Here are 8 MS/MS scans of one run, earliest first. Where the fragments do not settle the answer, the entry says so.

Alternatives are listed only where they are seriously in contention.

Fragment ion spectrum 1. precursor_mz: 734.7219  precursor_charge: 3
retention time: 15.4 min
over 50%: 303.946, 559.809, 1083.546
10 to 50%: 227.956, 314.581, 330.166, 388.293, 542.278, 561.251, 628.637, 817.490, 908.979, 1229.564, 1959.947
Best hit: unidentified

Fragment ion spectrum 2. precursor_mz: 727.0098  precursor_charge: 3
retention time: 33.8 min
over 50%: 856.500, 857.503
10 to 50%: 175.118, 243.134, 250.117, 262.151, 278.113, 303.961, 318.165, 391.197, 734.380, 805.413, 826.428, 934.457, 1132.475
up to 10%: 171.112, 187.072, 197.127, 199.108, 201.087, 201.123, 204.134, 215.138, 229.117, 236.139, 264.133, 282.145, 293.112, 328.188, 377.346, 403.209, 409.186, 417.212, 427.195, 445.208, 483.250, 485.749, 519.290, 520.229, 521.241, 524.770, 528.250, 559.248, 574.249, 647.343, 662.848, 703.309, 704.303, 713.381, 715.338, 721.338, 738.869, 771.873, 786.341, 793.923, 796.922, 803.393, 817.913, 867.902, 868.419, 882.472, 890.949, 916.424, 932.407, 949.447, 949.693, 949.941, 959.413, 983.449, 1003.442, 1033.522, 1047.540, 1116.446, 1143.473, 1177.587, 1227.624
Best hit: QKYEETH(ox)AELEASQKESR (0.65)
Matched peaks: 175.118 (y1), 262.151 (y2), 391.197 (y3), 403.209 (y7^2+), 519.290 (y4), 647.343 (y5), 721.338 (precursor-NH3^3+), 734.380 (y6), 805.413 (y7), 932.407 (b7), 934.457 (y8), 1003.442 (b8), 1047.540 (y9), 1132.475 (b9)

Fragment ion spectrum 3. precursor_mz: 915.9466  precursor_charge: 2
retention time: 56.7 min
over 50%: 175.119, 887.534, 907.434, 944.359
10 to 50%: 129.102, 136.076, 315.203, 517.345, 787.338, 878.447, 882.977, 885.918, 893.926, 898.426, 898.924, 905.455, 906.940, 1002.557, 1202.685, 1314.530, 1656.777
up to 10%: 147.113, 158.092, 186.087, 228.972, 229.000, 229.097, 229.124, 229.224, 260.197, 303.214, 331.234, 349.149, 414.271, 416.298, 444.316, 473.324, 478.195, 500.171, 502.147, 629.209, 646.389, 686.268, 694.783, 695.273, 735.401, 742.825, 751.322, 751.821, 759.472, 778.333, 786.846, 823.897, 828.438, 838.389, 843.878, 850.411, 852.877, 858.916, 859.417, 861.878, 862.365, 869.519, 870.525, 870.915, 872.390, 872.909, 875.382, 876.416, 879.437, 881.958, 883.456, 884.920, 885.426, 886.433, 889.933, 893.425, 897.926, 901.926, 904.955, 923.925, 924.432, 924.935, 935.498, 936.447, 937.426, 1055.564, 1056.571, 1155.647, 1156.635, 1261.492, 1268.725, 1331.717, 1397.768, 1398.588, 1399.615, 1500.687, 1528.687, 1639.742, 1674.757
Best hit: NAYEESLDQLETLKR with a sodium ion in place of a proton (+21.982 Da) (unlocalised) (0.90)
Matched peaks: 136.076 (imm Y), 158.092 (a2), 175.119 (y1), 186.087 (b2), 303.214 (y2), 349.149 (b3), 416.298 (y3), 500.171 (b4), 517.345 (y4), 629.209 (b5), 646.389 (y5), 759.472 (y6), 850.411 (y14-NH3^2+), 858.916 (y14^2+), 859.417 (y14^2+ isotope), 869.519 (y7-H2O), 887.534 (y7), 906.940 (precursor-H2O^2+), 907.434 (precursor-NH3^2+), 944.359 (b8), 1002.557 (y8), 1202.685 (y10), 1314.530 (b11), 1331.717 (y11), 1398.588 (b12-NH3), 1500.687 (a13), 1528.687 (b13), 1639.742 (b14-NH3), 1656.777 (b14)

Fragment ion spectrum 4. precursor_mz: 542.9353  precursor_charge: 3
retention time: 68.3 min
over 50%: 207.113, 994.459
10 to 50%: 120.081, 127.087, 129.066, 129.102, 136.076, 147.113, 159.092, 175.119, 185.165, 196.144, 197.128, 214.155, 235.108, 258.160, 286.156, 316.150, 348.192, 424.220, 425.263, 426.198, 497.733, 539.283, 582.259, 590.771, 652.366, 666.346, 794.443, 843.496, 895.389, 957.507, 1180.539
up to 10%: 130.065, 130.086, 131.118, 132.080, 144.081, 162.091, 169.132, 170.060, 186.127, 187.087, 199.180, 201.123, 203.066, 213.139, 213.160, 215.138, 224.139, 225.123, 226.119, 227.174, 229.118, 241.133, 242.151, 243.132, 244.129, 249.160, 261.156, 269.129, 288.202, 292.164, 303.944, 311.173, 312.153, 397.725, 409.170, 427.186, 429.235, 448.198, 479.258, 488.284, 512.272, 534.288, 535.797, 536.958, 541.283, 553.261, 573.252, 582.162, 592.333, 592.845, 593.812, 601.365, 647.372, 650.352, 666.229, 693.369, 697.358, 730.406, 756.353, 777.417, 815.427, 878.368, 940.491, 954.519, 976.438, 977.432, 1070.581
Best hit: SFLVWVN(-nh3)EEDHLR (0.70)
Matched peaks: 120.081 (imm F), 159.092 (imm W), 175.119 (y1), 185.165 (int(LV-CO)), 207.113 (a2), 213.160 (int(LV)), 235.108 (b2), 258.160 (int(VW-CO)), 286.156 (int(VW)), 288.202 (y2), 348.192 (b3), 425.263 (y3), 448.198 (y7^2+), 497.733 (y8^2+), 582.259 (y9-NH3^2+), 590.771 (y9^2+), 878.368 (y7-NH3), 895.389 (y7), 977.432 (y8-NH3), 994.459 (y8), 1180.539 (y9)

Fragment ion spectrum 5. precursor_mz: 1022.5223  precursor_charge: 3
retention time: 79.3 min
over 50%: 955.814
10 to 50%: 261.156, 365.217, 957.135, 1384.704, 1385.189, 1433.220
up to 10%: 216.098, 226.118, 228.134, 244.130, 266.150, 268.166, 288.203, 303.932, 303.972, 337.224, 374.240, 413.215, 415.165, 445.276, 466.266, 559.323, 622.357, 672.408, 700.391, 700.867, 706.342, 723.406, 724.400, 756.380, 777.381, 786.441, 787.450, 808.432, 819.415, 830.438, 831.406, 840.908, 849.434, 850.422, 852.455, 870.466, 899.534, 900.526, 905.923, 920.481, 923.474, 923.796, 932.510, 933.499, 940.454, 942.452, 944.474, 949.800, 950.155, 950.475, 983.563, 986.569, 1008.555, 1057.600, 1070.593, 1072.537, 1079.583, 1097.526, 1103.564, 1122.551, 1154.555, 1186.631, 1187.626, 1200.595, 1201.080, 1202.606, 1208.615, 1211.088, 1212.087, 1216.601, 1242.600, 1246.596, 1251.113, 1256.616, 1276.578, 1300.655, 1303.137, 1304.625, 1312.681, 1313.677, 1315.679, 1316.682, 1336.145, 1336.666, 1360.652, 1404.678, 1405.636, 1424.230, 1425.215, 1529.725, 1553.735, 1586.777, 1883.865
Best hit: TVPPAVTGVTFLSGGQSEEEASINLNAINK + a sodium ion in place of a proton (+21.982 Da) (site open) (0.90)
Matched peaks: 244.130 (y2-NH3), 261.156 (y2), 266.150 (int(PPA)), 268.166 (int(PAV)), 365.217 (int(VPPA)), 374.240 (y3), 413.215 (int(NLNA)), 445.276 (y4), 466.266 (b5), 559.323 (y5), 672.408 (y6), 723.406 (b8), 777.381 (y14^2+), 786.441 (y7), 899.534 (y8), 955.814 (y28^3+), 986.569 (y9), 1057.600 (y10), 1070.593 (b11), 1122.551 (y21^2+), 1186.631 (y11), 1187.626 (y11 isotope), 1200.595 (y23^2+), 1242.600 (y24-NH3^2+), 1251.113 (y24^2+), 1300.655 (y25^2+), 1315.679 (y12), 1316.682 (y12 isotope), 1336.145 (y26^2+), 1384.704 (y27^2+), 1424.230 (y28-H2O^2+), 1433.220 (y28^2+), 1553.735 (y14)

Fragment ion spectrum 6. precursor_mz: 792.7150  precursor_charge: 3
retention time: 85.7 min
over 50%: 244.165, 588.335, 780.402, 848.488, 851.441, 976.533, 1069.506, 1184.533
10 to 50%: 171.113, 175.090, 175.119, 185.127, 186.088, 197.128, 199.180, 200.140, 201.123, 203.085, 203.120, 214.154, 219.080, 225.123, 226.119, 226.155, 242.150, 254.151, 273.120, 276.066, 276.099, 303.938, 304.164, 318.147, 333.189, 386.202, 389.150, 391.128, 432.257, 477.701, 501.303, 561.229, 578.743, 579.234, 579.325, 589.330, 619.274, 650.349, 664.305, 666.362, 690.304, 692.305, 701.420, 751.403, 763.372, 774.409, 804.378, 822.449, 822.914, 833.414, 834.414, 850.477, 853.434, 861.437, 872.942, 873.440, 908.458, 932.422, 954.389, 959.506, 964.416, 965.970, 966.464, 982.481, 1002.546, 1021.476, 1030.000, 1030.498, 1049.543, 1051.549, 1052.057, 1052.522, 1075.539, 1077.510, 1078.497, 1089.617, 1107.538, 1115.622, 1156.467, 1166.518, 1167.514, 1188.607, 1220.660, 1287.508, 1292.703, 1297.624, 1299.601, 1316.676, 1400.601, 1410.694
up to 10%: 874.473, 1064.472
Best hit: unidentified

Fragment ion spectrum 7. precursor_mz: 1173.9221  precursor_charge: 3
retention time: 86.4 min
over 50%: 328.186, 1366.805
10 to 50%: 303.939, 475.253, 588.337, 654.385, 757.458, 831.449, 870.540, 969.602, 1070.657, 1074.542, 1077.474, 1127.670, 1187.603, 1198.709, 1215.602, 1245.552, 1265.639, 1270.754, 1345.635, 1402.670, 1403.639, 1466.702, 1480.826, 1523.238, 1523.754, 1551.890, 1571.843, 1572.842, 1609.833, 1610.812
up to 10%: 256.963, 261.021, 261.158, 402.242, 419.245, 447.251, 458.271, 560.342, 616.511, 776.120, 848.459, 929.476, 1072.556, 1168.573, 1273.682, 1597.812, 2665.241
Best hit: DVLFLKDC(cam)VGPEVENAC(cam)ANPAAGTVILLENLR with a sodium ion in place of a proton (+21.982 Da) (unlocalised) (0.90)
Matched peaks: 261.158 (int(LF)), 328.186 (b3), 402.242 (y3), 475.253 (b4), 560.342 (a5), 588.337 (b5), 757.458 (y6), 831.449 (b7), 870.540 (y7), 969.602 (y8), 1070.657 (y9), 1072.556 (b9-H2O), 1077.474 (b19^2+), 1127.670 (y10), 1198.709 (y11), 1215.602 (y23^2+), 1366.805 (y13), 1402.670 (y26^2+), 1466.702 (y27^2+), 1480.826 (y14), 1523.238 (y28^2+), 1551.890 (y15)

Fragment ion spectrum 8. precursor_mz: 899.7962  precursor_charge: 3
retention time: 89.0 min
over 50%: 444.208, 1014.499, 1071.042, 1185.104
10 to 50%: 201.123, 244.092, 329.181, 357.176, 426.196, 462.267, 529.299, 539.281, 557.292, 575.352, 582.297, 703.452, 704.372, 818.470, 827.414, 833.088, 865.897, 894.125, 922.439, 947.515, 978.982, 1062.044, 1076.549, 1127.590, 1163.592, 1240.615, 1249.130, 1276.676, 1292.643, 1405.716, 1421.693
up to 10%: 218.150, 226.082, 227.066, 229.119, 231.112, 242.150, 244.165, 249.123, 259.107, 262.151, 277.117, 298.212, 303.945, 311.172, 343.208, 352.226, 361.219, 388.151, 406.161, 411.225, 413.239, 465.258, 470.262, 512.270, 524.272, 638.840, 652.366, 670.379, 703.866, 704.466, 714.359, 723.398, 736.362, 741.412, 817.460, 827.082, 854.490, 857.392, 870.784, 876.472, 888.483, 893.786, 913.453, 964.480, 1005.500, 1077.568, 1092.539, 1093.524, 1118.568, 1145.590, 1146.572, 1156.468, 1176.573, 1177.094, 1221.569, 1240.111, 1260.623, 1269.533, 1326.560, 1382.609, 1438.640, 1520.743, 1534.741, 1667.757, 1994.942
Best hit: SLQDIIAILGMDELSEEDKLTVSR plus a sodium ion in place of a proton (+21.982 Da), site not determined (0.90)
Matched peaks: 201.123 (b2), 229.119 (int(DI)), 242.150 (int(LQ)), 244.092 (int(QD)), 262.151 (y2), 298.212 (int(IIA)), 311.172 (b3-H2O), 329.181 (b3), 343.208 (y3-H2O), 352.226 (y6^2+), 357.176 (int(LQD)), 361.219 (y3), 413.239 (int(DIIA)), 426.196 (b4-H2O), 444.208 (b4), 462.267 (y4), 465.258 (y8-H2O^2+), 470.262 (int(LQDI)), 529.299 (a5), 539.281 (b5-H2O), 557.292 (b5), 575.352 (y5), 582.297 (y10^2+), 638.840 (y11^2+), 652.366 (b6-H2O), 670.379 (b6), 703.452 (y6), 723.398 (b7-H2O), 741.412 (b7), 818.470 (y7), 833.088 (y22^3+), 854.490 (b8), 857.392 (y15-NH3^2+), 865.897 (y15^2+), 870.784 (y23^3+), 893.786 (precursor-H2O^3+), 894.125 (precursor-NH3^3+), 922.439 (y16^2+), 947.515 (y8), 978.982 (y17^2+), 1005.500 (y18-H2O^2+), 1014.499 (y18^2+), 1062.044 (y19-H2O^2+), 1071.042 (y19^2+), 1076.549 (y9), 1118.568 (b20^2+), 1127.590 (y20^2+), 1145.590 (y10-H2O), 1146.572 (y10-NH3), 1163.592 (y10), 1176.573 (y21-NH3^2+), 1185.104 (y21^2+), 1240.111 (y22-H2O^2+), 1240.615 (y22-NH3^2+), 1249.130 (y22^2+), 1276.676 (y11), 1292.643 (b12), 1405.716 (y12), 1421.693 (b13), 1994.942 (b18)

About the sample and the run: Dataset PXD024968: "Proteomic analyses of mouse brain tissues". The sample material stems from Mus musculus. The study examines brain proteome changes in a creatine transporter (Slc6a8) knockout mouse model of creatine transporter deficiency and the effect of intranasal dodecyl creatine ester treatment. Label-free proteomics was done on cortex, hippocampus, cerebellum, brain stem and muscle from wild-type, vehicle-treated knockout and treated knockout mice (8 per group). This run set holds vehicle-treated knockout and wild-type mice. Tissue proteins run briefly into an SDS-PAGE gel, single band excised, trypsin digested; label-free shotgun LC-MS/MS on a Q Exactive HF; Mascot search against mouse SwissProt. Protease for the digest: trypsin. Instrument: Q Exactive HF; fragmentation: HCD.